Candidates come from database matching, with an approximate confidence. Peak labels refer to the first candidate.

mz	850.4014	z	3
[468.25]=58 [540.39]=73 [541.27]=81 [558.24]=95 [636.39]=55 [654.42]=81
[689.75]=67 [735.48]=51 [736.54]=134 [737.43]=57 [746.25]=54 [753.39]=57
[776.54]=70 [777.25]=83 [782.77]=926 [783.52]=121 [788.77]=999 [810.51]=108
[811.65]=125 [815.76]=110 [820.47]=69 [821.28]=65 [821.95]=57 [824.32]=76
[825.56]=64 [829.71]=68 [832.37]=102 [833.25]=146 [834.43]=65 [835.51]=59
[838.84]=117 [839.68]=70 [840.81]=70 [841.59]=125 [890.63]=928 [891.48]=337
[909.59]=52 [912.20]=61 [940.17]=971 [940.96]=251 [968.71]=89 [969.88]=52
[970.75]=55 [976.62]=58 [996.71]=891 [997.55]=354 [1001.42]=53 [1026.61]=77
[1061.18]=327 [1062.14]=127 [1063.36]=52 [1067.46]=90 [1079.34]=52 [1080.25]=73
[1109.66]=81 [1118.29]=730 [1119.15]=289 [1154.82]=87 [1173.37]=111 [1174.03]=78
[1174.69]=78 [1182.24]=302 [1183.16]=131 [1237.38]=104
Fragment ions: [(788.77, "y20^3+"), (940.17, "y16^2+"), (890.63, "y15^2+"), (996.71, "y17^2+"), (1118.29, "y19^2+"), (1061.18, "y18^2+"), (1182.24, "y20^2+"), (810.51, "y14^2+"), (558.24, "b5"), (541.27, "b5-17"), (654.42, "b6-17"), (689.75, "y12^2+"), (753.39, "b7-17"), (1079.34, "y9")]
What it could be:
#1 SVQNELVC(cam)QISVIGMTC(cam)HSC(cam)VK [99%]
PTMs: carbamidomethylation on C8, carbamidomethylation on C17 and carbamidomethylation on C20
Monoisotopic mass: 2548.1906 Da
Explained intensity: 49%
Backbone bonds with an ion: 9 of 21
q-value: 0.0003
Observed mass: 2548.182 Da
Residues whose order the peaks leave open: S1-V2, Q9-I10, S11-I13, G14-K22

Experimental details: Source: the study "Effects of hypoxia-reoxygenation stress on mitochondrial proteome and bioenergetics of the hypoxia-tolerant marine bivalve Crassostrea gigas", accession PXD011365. Sample from Magallana gigas. Recorded for this sample: material: gill mitochondria; extract: phosphoprotein-enriched mitochondrial proteins. Proteins were proteolysed with trypsin. The experiment used CID for fragmentation. MS2 resolution: low (0.5 m/z tolerance).